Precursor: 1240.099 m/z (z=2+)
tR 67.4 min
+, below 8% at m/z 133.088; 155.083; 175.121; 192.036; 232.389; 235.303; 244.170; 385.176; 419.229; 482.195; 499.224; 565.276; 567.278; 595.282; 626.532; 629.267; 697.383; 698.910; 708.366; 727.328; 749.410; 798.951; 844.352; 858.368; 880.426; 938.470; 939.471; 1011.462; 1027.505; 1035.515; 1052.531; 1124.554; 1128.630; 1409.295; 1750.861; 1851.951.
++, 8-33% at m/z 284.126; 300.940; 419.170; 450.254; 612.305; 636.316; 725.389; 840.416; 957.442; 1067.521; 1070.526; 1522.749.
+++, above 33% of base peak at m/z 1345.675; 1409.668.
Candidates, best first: {"VMDPGETNLLPGMLM[Oxidation]DIADFQR": "high, 99%"}
Elemental formula: C106H171N27O35S3
Calculated mass: 2478.1593 Da
Explained intensity: 62%
Bond coverage: 12 of 21
Organism: Leuconostoc gelidum
Peak identities: 155.083 [internal PG] | 175.121 [y1] | 284.126 [internal PGE] | 385.176 [internal PGET] | 450.254 [y3] | 565.276 [y4] | 612.305 [internal PGETNL] | 629.267 [b6] | 636.316 [y5] | 749.410 [y6] | 844.352 [b8] | 957.442 [b9] | 1011.462 [y8] | 1052.531 [b10-18] | 1067.521 [y19^2] | 1070.526 [b10] | 1124.554 [y9] | 1345.675 [y12-64] | 1409.668 [y12] | 1522.749 [y13]

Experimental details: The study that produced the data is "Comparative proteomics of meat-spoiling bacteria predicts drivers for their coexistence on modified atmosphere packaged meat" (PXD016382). The sample: material: bacterial cells; medium: meat simulation medium; time: exponential growth phase. The peptides result from digestion with trypsin. The mass spectrometer used was Q Exactive HF-X, with HCD as the fragmentation method.